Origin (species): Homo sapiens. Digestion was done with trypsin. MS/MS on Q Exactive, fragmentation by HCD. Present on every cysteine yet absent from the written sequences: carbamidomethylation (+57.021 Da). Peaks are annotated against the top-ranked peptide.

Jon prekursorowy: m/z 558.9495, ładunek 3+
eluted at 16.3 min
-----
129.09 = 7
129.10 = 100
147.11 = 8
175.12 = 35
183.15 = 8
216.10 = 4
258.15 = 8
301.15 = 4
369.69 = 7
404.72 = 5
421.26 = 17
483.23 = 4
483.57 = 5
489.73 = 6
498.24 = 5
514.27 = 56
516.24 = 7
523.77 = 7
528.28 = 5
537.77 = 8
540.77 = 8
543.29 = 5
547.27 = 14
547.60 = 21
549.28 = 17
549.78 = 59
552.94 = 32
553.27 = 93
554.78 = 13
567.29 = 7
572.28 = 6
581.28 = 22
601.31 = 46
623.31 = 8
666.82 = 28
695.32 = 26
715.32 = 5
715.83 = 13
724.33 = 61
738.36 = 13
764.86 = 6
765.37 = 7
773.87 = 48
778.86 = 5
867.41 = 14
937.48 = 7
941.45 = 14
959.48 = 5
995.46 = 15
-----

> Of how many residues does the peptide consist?
The peptide is 14 residues long.

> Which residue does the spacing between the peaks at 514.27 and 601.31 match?
Difference 87.04, in line with serine (S) (residue mass 87.03).

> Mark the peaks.
175.12 = y1 | 514.27 = y4 | 601.31 = y5 | 301.15 = y5²⁺ | 738.36 = y6 | 369.69 = y6²⁺ | 867.41 = y7 | 995.46 = y8 | 498.24 = y8²⁺ | 554.78 = y9²⁺ | 623.31 = y10²⁺ | 666.82 = y11²⁺ | 724.33 = y12²⁺ | 483.23 = y12³⁺ | 773.87 = y13²⁺ | 567.29 = b5 | 404.72 = b7²⁺ | 937.48 = b8 | 537.77 = b9²⁺ | 581.28 = b10²⁺ | 489.73 = y8-NH3²⁺ | 715.32 = y12-H2O²⁺ | 715.83 = y12-NH3²⁺ | 764.86 = y13-H2O²⁺ | 765.37 = y13-NH3²⁺ | 549.28 = b5-H2O | 572.28 = b10-H2O²⁺ | 552.94 = p-H2O³⁺ | 553.27 = p-NH3³⁺ | 483.57 = y12³⁺ 13C

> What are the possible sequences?
  KVDSHLQEHSPNQR | 99%